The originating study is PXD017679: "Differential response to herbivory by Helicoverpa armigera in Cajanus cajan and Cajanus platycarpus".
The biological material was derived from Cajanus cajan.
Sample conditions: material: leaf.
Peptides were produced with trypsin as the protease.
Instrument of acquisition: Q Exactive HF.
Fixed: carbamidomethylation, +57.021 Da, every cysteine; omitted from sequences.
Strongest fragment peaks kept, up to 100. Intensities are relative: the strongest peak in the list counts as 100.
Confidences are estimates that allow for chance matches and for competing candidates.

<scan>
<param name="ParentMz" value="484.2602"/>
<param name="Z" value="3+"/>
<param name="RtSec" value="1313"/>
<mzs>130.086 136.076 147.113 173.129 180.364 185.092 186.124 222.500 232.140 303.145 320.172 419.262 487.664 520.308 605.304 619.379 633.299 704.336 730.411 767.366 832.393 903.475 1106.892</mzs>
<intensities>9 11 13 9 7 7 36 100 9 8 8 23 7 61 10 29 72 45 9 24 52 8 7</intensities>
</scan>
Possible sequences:
1) YRPSEAQVTSGKK - 0.99
Monoisotopic mass: 1449.7576 Da; Precursor error: +0.8 ppm; Explained intensity: 70%; Bond coverage: 7 of 12; Source protein: serine--tRNA ligase (KK1_038096, A0A151RDU9); Location: 329-341; Taxon: Cajanus cajan
Matched peaks: 130.086 y1-NH3, 136.076 Imm-Y, 147.113 y1, 185.092 internal-PS, 186.124 internal-GK, 303.145 b2-NH3, 320.172 b2, 419.262 y4, 520.308 y5, 605.304 a5, 619.379 y6, 633.299 b5, 704.336 b6, 730.411 y7-NH3, 832.393 b7